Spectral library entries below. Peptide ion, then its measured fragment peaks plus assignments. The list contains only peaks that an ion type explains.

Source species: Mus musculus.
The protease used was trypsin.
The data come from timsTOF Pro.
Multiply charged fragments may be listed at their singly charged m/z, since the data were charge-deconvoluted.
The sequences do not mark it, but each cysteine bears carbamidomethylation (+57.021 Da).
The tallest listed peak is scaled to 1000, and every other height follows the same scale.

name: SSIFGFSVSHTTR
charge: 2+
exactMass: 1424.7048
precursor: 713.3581
data:
  - [270.144, 175, "b3-H2O"]
  - [276.164, 25, "y2"]
  - [288.153, 48, "b3"]
  - [318.179, 20, "int IFG"]
  - [377.210, 36, "y3"]
  - [407.229, 15, "a4"]
  - [417.212, 17, "b4-H2O"]
  - [435.221, 38, "b4"]
  - [439.200, 33, "int FGFS"]
  - [474.231, 52, "b5-H2O"]
  - [492.247, 37, "b5"]
  - [514.271, 98, "y4"]
  - [601.303, 367, "y5"]
  - [621.302, 24, "b6-H2O"]
  - [639.316, 21, "b6"]
  - [669.840, 37, "y12++"]
  - [683.349, 14, "y6-NH3"]
  - [700.371, 202, "y6"]
  - [708.336, 27, "b7-H2O"]
  - [726.345, 15, "b7"]
  - [787.403, 695, "y7"]
  - [807.404, 22, "b8-H2O"]
  - [916.455, 28, "y8-H2O"]
  - [934.472, 411, "y8"]
  - [974.473, 35, "y9-NH3"]
  - [991.493, 1000, "y9"]
  - [1120.550, 63, "y10-H2O"]
  - [1121.535, 21, "y10-NH3"]
  - [1138.561, 971, "y10"]
  - [1251.650, 246, "y11"]
Posterior probability: 0.99

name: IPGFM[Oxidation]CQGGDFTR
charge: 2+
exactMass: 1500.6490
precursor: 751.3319
data:
  - [423.235, 22, "y3"]
  - [562.268, 14, "b5"]
  - [595.283, 14, "y5"]
  - [652.304, 32, "y6"]
  - [780.361, 25, "y7"]
  - [940.392, 37, "y8"]
  - [1023.430, 15, "y9-CH4SO"]
  - [1087.427, 19, "y9"]
  - [1227.518, 21, "y11-CH4SO"]
  - [1234.493, 16, "y10"]
  - [1291.514, 36, "y11"]
  - [1324.571, 100, "y12-CH4SO"]
  - [1370.550, 23, "y12-H2O"]
  - [1388.567, 461, "y12"]
  - [1501.651, 1000, "p"]
Posterior probability: 0.99

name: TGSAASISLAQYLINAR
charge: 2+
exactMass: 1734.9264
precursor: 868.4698
data:
  - [289.149, 53, "a4"]
  - [299.136, 109, "b4-H2O"]
  - [317.141, 79, "b4"]
  - [343.174, 88, "y3-NH3"]
  - [360.197, 491, "y3"]
  - [457.203, 500, "b6-H2O"]
  - [473.282, 481, "y4"]
  - [475.220, 163, "b6"]
  - [560.305, 64, "a7"]
  - [570.289, 52, "b7-H2O"]
  - [586.365, 284, "y5"]
  - [588.298, 155, "b7"]
  - [647.333, 89, "a8"]
  - [657.316, 341, "b8-H2O"]
  - [675.327, 139, "b8"]
  - [710.396, 52, "y13++"]
  - [749.432, 310, "y6"]
  - [770.401, 115, "b9-H2O"]
  - [877.486, 454, "y7"]
  - [948.523, 1000, "y8"]
  - [987.518, 66, "b11"]
  - [1061.609, 668, "y9"]
  - [1148.641, 986, "y10"]
  - [1261.725, 220, "y11"]
  - [1348.746, 302, "y12"]
  - [1735.922, 252, "p"]
Posterior probability: 0.99

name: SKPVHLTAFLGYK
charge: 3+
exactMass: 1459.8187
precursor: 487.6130
data:
  - [310.174, 834, "y2"]
  - [367.198, 549, "y3"]
  - [574.824, 595, "y10++"]
  - [627.354, 471, "y5"]
  - [698.387, 280, "y6"]
  - [799.432, 1000, "y7"]
  - [816.477, 243, "b8-H2O"]
  - [1245.694, 997, "y11"]
Posterior probability: 0.99